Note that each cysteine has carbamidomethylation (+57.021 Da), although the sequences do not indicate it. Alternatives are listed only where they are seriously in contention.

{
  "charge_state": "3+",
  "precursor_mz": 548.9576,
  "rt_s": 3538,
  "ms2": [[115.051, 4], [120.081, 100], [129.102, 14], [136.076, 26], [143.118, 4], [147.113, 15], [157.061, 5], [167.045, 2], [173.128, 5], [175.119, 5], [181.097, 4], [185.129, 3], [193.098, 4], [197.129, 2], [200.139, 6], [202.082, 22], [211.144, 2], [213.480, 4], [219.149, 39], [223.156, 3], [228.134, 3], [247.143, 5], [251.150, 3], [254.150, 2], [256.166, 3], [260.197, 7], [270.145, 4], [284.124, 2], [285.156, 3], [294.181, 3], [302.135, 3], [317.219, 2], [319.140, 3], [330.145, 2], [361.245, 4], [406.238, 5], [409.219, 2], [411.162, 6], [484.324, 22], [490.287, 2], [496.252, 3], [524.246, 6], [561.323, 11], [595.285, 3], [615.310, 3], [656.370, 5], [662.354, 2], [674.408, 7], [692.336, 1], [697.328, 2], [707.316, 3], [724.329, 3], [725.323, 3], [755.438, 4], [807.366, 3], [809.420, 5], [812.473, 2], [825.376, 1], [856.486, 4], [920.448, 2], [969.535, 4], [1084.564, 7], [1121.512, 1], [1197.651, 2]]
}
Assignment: FVSNIDGTHIAETLK
Match confidence: confident
Theoretical neutral mass: 1643.8519 Da | Error: -0.6 ppm | Order not fixed by the main ion series: F1-V2, S3-N4, I5-D6, G7-T8
Peak labels: F immonium 120.081; y1-18 129.102; y1 147.113; int(IA) 185.129; int(NI-28) 200.139; int(SN) 202.082; a2 219.149; int(HI-28) 223.156; int(NI) 228.134; b2 247.143; int(HI) 251.150; y2 260.197; int(AET-18) 284.124; int(AET) 302.135; y3 361.245; y7^2 406.238; int(GTHI) 409.219; int(DGTH) 411.162; y4 490.287; y5 561.323; y6 674.408; y9 969.535; y11 1197.651

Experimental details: The material is from Saccharomyces cerevisiae. Sample details: medium: YPD. Protease used: trypsin. These spectra were measured on Q Exactive HF.